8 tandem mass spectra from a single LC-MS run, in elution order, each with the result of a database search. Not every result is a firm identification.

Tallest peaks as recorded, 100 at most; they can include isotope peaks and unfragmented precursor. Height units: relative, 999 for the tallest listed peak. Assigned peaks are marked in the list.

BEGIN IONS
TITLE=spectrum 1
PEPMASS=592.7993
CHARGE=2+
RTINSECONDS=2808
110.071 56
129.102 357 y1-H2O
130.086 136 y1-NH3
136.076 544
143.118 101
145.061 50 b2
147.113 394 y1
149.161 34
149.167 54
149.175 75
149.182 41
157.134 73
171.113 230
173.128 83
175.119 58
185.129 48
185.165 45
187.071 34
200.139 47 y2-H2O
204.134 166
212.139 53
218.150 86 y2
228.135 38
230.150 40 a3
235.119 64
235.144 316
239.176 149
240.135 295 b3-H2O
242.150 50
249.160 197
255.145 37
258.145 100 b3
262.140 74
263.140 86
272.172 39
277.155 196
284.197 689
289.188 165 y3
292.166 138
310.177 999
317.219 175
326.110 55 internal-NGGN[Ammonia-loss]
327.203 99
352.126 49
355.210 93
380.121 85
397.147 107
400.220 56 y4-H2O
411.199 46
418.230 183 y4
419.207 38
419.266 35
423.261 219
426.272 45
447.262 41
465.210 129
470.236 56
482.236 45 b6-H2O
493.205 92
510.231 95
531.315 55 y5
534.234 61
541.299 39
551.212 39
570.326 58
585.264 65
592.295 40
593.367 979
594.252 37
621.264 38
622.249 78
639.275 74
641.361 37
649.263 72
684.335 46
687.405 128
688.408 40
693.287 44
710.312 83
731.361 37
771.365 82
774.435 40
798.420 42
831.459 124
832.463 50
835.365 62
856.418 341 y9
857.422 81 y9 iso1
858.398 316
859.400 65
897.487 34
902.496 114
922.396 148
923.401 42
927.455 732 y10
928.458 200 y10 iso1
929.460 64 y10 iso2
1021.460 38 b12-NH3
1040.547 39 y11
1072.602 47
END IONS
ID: GSIANGGN[Ammonia-loss]IEAAK
Reliability: about even, 45%
Also possible: GSIAN[Ammonia-loss]GGNIEAAK [less likely, 25%]
Neutral mass: 1183.584 Da

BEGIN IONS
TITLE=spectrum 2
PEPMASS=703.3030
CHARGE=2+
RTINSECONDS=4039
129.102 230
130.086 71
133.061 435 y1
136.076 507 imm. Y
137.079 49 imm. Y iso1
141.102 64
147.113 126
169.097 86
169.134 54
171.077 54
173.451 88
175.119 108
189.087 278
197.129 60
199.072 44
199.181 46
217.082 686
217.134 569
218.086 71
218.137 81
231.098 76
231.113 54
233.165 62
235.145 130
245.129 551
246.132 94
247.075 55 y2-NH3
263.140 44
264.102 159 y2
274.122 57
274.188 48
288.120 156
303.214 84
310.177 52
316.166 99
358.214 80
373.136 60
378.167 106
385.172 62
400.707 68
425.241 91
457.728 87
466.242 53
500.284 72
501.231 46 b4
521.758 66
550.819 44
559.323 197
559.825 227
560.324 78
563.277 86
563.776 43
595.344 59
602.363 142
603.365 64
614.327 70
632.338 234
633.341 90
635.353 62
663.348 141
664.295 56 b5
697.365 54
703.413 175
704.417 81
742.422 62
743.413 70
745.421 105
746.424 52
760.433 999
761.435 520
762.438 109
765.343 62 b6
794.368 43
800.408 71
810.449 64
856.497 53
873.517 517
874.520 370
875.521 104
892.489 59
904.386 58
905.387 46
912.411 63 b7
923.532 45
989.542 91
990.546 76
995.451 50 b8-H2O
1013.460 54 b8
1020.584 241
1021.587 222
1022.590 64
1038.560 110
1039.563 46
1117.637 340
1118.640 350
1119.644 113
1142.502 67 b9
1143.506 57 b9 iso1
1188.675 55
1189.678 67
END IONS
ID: KN[Deamidated]EQYTFTEMN
Reliability: highly likely, 85%
Also possible: none
Theoretical neutral mass: 1404.5867 Da | Matched intensity: 12% | Neutral mass: 1404.591 Da

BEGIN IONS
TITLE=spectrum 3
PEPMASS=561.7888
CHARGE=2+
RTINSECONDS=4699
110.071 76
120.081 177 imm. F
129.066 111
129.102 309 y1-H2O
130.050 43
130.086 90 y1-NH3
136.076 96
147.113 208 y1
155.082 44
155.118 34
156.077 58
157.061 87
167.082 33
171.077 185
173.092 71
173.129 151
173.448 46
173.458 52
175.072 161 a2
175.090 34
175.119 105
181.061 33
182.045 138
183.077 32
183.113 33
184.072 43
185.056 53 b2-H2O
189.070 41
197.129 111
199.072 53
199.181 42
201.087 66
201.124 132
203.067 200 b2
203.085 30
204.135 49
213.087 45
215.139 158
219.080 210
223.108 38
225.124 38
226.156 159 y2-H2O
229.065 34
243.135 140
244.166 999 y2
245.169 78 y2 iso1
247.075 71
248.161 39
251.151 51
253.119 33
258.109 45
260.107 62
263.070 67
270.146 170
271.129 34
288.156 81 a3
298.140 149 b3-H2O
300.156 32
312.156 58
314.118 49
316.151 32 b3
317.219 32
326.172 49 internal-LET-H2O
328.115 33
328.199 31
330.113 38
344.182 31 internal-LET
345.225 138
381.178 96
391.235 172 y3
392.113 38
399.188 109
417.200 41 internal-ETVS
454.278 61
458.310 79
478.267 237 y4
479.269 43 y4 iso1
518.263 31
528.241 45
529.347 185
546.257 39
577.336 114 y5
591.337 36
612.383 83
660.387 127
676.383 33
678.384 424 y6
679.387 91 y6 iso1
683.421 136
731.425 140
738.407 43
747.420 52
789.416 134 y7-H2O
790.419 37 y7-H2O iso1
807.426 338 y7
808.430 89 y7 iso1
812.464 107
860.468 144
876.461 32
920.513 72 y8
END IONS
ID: N[Deamidated]SLETVSFPK
Reliability: almost certain, 98%
Also possible: none
Theoretical neutral mass: 1121.5605 Da | Matched intensity: 46% | Neutral mass: 1121.563 Da

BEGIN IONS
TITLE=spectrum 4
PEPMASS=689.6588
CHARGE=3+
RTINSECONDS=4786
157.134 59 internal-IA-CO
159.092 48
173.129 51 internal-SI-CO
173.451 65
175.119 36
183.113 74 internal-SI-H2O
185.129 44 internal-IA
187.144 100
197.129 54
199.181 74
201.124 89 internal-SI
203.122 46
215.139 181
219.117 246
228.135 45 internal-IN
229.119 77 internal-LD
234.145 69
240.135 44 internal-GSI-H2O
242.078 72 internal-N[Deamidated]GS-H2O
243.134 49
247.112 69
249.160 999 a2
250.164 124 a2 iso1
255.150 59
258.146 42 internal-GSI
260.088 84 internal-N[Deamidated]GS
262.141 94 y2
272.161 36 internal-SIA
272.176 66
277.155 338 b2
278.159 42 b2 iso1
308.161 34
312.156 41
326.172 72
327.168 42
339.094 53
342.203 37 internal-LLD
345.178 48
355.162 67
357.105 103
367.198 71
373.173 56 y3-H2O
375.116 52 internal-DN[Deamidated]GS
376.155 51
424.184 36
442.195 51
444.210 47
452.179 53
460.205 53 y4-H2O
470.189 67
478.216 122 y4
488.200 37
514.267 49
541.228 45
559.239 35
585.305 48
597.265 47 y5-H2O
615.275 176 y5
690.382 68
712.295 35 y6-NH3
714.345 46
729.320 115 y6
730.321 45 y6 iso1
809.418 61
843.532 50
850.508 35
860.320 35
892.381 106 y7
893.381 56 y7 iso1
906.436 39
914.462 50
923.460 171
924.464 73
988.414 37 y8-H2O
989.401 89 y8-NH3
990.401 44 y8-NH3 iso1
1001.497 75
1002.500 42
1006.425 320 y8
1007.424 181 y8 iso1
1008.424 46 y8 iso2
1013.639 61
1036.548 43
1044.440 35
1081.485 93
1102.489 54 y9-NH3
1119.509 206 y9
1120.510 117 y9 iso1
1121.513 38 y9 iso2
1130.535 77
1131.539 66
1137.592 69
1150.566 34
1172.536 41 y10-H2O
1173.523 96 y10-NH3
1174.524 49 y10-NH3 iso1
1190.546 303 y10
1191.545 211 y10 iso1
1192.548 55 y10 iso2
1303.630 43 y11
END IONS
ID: YLLDN[Deamidated]GSIAINYNHSEDK
Reliability: highly likely, 95%
Also possible: none
Theoretical neutral mass: 2065.9593 Da | Matched intensity: 60% | Neutral mass: 2065.955 Da

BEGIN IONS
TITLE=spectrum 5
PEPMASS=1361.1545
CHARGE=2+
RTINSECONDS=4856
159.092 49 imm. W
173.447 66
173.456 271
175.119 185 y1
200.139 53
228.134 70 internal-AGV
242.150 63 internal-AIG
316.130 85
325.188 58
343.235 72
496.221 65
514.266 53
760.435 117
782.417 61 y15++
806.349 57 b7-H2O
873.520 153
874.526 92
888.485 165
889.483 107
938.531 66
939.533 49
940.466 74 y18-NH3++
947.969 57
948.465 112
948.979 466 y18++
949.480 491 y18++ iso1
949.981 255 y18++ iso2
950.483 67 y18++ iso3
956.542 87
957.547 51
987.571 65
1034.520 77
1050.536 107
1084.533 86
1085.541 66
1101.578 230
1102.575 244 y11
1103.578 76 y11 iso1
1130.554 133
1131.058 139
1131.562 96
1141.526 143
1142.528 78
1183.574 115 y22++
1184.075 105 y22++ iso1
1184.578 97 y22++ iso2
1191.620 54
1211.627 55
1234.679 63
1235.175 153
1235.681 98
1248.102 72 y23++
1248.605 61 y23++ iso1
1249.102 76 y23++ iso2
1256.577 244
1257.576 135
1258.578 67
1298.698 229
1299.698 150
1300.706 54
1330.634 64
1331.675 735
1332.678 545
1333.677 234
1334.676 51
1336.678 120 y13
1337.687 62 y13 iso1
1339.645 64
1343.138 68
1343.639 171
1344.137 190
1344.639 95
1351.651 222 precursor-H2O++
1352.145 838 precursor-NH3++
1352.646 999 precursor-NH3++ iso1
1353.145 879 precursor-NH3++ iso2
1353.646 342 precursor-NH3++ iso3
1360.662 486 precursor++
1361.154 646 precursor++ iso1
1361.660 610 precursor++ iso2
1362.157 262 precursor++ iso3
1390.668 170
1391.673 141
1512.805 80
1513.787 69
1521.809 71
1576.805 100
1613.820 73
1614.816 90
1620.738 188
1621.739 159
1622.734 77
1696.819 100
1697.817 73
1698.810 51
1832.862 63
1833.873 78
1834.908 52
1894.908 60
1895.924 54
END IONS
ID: QPEWAPDFGERAPHPTAGVTAIGC[Carbamidomethyl]R as its M+1 isotope
Reliability: highly likely, 90%
Also possible: none
Theoretical neutral mass: 2719.2925 Da | Matched intensity: 50% | Neutral mass: 2720.294 Da (M+1 peak)

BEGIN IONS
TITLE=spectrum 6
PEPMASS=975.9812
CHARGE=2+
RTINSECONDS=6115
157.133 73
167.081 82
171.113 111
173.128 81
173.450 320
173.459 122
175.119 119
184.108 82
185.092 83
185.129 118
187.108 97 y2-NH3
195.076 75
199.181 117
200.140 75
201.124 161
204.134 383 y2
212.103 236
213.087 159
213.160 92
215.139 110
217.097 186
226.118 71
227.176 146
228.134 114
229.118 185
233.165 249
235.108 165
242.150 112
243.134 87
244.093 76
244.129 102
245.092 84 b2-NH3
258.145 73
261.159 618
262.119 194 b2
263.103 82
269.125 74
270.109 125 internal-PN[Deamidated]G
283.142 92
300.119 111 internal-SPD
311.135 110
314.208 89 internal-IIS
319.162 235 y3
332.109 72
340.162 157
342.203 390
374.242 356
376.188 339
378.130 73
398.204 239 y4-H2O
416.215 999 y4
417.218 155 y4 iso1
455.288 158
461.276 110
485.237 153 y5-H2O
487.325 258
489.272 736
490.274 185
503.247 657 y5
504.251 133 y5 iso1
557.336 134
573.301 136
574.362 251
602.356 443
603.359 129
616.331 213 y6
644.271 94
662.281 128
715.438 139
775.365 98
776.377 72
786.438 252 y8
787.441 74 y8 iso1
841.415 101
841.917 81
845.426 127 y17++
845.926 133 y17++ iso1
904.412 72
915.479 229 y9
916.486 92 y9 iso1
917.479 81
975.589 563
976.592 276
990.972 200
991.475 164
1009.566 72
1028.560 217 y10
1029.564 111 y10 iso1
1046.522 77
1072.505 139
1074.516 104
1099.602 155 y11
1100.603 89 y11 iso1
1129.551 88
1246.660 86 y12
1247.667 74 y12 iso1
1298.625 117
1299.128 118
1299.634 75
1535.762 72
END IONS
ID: FNPN[Deamidated]GSSFAIEGIISPDGK
Reliability: highly likely, 95%
Also possible: none
Theoretical neutral mass: 1949.9371 Da | Matched intensity: 32% | Neutral mass: 1949.948 Da

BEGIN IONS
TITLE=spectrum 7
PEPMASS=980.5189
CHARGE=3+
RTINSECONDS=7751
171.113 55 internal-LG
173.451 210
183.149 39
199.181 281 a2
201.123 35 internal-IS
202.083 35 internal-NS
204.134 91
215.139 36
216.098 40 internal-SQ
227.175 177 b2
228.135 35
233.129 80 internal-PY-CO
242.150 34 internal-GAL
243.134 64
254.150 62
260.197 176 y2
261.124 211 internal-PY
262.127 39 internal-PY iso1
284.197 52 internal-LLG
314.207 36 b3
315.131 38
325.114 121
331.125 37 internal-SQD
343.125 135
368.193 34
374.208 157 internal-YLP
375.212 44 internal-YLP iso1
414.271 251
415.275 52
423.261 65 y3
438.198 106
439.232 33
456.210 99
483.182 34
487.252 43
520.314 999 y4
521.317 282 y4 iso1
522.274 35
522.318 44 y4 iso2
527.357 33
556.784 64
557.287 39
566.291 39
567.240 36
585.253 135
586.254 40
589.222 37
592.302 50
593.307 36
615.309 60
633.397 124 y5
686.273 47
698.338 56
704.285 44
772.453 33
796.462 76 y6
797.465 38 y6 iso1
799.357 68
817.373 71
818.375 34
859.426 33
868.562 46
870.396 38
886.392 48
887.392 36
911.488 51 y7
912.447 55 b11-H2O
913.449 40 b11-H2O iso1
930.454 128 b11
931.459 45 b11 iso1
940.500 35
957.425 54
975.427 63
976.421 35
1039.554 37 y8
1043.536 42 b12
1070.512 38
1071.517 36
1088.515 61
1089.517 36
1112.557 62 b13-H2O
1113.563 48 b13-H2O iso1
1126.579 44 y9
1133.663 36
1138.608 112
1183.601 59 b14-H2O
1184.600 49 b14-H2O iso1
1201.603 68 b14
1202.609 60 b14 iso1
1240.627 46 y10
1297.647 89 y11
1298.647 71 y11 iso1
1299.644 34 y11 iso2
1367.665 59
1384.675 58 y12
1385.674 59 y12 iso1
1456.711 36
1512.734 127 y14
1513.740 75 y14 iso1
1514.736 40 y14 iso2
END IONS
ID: IISN[Deamidated]GTSAGGALSALLGASGNSQDYLPYLK
Reliability: highly likely, 90%
Also possible: none
Theoretical neutral mass: 2938.4924 Da | Matched intensity: 58% | Neutral mass: 2938.535 Da

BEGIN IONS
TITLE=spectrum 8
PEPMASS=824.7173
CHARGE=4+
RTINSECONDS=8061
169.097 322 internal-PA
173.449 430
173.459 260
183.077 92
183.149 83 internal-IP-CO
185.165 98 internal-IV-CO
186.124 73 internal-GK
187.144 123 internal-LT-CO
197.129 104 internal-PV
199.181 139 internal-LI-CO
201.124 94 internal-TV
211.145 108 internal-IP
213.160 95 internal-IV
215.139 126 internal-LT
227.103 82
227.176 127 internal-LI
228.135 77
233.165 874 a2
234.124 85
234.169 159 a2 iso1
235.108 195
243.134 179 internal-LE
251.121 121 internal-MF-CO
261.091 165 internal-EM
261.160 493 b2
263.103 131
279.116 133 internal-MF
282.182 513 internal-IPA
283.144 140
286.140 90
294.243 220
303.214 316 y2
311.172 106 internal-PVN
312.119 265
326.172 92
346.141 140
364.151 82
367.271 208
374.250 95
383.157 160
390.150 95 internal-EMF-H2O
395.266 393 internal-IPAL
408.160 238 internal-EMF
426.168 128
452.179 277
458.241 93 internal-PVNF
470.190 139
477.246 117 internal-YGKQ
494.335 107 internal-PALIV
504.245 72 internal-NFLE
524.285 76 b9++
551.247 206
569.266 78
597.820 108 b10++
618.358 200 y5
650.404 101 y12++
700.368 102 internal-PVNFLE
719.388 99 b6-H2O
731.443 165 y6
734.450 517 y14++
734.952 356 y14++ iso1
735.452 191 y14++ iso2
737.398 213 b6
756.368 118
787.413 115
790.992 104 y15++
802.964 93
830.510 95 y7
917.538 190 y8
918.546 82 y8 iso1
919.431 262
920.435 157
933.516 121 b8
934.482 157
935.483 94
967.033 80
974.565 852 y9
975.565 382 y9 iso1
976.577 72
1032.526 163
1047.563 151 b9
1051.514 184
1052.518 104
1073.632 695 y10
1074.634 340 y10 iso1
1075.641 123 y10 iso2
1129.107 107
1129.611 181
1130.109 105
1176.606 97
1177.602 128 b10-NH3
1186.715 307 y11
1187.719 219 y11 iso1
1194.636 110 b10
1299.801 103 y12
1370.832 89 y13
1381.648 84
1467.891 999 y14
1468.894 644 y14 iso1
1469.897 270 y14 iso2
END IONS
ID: IFYGKQPVNFLEMFIPALIVGSVLTVDRK as its M+1 isotope
Reliability: almost certain, 99%
Also possible: none
Theoretical neutral mass: 3293.8250 Da | Matched intensity: 70% | Neutral mass: 3294.840 Da (M+1 peak)

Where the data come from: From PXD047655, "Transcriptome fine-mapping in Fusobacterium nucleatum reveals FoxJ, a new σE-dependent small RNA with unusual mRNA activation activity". Material from Fusobacterium nucleatum subsp. nucleatum ATCC 23726 was analysed. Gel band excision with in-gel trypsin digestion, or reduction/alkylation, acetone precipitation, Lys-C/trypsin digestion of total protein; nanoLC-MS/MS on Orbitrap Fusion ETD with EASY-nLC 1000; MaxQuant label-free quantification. Sample conditions: strain: ATCC 23726; material: cells; genome: NZ_CP028109.1. Protease: trypsin. For these measurements the instrument was Orbitrap Fusion and fragmentation was done by HCD.